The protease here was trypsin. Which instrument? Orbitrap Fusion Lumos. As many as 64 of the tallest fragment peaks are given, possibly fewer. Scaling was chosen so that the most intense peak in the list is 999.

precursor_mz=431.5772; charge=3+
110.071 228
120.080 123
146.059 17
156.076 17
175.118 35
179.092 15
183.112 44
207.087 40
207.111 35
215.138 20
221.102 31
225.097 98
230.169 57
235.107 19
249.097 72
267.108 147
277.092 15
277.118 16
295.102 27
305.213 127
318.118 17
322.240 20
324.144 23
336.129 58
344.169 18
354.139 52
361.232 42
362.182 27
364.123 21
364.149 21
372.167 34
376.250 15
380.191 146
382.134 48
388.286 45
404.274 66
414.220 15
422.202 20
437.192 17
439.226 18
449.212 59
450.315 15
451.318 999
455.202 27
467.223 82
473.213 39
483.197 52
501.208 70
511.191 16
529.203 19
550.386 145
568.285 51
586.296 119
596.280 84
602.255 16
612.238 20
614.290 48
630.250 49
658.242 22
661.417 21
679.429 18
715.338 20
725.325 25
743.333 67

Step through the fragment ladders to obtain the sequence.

The 3+ precursor ion, m/z 431.5772, has neutral mass 1291.710 Da.

y series, read from the C-terminus, starting from water plus a proton (19.018):
y1 451.318: +432.300 = K(+304.21)
y2 550.386: +99.068 = V
y3 679.429: +129.043 = E
Beyond the last y ion, up to the whole peptide (MH+): 613.29 = a stretch that the mass alone does not identify

b-ion series, N-terminus onward, starting at 1.007 (a proton):
b? 380.191: +379.184 = a stretch that the mass alone does not identify
b? 467.223: +87.032 = S
b? 614.290: +147.067 = F
b? 743.333: +129.043 = E
Step from the last b ion to MH+ less water: 531.37 = possibly K(+304.21) + V

These steps get as far as (379.184 Da)SFEVK(+304.21), leaving the gaps open.

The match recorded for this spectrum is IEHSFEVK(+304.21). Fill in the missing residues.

379.184 Da is IEH, whose residues add up to 379.186.
Whole peptide: calculated 1291.710 Da, measured 1291.710.

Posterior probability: 0.98
Assigned peaks:
| m/z | ion |
|---|---|
| 110.07 | imm(H) |
| 120.08 | imm(F) |
| 207.09 | int HS-H2O |
| 207.11 | int SF-CO |
| 215.14 | a(2)+ |
| 225.10 | int HS |
| 235.11 | int SF |
| 249.10 | int EH-H2O |
| 267.11 | int EH |
| 277.12 | int FE |
| 305.21 | whole tag |
| 336.13 | int EHS-H2O |
| 354.14 | int EHS |
| 362.18 | b(3)-H2O+ |
| 364.15 | int SFE |
| 372.17 | b(6)++ |
| 380.19 | b(3)+ |
| 439.23 | a(4)+ |
| 449.21 | b(4)-H2O+ |
| 451.32 | y(1)+ |
| 467.22 | b(4)+ |
| 501.21 | int EHSF |
| 550.39 | y(2)+ |
| 586.30 | a(5)+ |
| 596.28 | b(5)-H2O+ |
| 614.29 | b(5)+ |
| 661.42 | y(3)-H2O+ |
| 679.43 | y(3)+ |
| 715.34 | a(6)+ |
| 725.33 | b(6)-H2O+ |
| 743.33 | b(6)+ |